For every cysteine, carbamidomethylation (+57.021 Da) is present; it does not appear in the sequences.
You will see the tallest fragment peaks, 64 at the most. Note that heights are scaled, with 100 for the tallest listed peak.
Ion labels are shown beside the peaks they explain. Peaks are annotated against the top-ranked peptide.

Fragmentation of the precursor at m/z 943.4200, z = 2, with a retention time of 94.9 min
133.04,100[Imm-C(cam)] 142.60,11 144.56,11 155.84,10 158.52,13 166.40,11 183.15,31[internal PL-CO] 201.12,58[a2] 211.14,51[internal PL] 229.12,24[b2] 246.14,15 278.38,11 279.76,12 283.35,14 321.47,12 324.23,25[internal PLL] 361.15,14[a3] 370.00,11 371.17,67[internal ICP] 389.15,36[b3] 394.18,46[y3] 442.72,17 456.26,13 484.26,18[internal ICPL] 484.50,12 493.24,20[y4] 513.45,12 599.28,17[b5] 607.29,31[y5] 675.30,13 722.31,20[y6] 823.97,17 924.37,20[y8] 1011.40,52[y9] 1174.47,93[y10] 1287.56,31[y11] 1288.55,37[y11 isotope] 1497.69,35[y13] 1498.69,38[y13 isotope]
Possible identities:
1. DICPLLYSSDDNVCSK	confident
PTMs: only the fixed ones
Monoisotopic mass: 1884.8234 Da
Share of listed intensity explained: 80%
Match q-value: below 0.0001
Protein match: Nuclear pore complex protein Nup155 (nup155, A0A8C4EXC7)
Residues: 844-859
Residues whose order the peaks leave open: D1-I2, P4-L5, S9-D10, C14-K16

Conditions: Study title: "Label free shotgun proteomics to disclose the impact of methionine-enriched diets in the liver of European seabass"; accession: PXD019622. Origin (species): Dicentrarchus labrax. Conditions of this sample: material: liver; time: 85 days of feeding. Peptides were produced with trypsin as the protease. Spectra were acquired on Q Exactive.